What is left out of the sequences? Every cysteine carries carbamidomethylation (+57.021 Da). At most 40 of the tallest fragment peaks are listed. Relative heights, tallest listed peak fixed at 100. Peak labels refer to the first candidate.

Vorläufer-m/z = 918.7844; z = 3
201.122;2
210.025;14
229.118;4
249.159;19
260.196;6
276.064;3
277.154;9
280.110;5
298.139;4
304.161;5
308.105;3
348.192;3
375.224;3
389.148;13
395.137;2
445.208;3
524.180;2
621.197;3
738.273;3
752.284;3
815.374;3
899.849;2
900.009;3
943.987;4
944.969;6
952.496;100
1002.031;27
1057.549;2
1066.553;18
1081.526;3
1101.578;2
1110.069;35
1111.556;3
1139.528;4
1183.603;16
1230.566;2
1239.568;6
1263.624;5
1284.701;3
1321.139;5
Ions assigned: no assignments
Best hit: unidentified

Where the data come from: Biological source: Mus musculus. Instrument of acquisition: Q Exactive Plus.